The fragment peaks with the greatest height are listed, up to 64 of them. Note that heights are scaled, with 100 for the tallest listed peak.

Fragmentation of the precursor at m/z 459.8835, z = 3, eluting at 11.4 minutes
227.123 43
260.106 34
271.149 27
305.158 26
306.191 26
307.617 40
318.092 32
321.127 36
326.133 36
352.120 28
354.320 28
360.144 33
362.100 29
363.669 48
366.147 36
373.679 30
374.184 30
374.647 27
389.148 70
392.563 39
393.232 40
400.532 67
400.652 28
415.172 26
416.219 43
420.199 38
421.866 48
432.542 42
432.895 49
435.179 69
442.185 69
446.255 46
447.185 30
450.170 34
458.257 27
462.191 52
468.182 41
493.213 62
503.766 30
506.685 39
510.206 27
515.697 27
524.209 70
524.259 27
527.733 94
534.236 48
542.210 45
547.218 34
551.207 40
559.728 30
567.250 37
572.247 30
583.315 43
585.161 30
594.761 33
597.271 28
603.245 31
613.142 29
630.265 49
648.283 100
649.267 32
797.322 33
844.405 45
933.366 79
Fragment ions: [(446.26, "y(4)"), (583.32, "y(5) +H"), (844.41, "y(7) +NM[+15.9949]"), (421.87, "y(11) 3+"), (534.24, "b(6)"), (648.28, "b(7) +N"), (524.21, "b(10) 2+ +M[+15.9949]HD"), (559.73, "b(11) 2+ +A"), (630.27, "b(7)-H2O"), (515.70, "b(10)-NH3 2+"), (551.21, "b(11)-NH3 2+")]
Proposed peptide: GGHGPQNM[+15.9949]HDAIK
Confidence in the match: 0.99
Close rivals: none found
Modifications: oxidation on M8 | Chemical formula: C56H88N20O19S | Monoisotopic mass: 1376.6255 Da | Mass error: +2.3 ppm | Matched intensity: 21% | Bonds covered: 7 of 12 | Protein: Cell elongation specific D,D-transpeptidase (CCNA_01615, A0A0H3C8J0) | Position in protein: 376-388 | Measured neutral mass: 1376.629 Da | Order taken from the database: H3-Q6, I12-K13

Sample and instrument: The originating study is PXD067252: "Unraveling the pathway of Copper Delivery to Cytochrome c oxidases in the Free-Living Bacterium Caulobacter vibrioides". Sampled organism(s): Caulobacter vibrioides NA1000. Recorded for this sample: strain: NA1000; material: whole cells. The digestion used trypsin. Instrument | timsTOF Pro.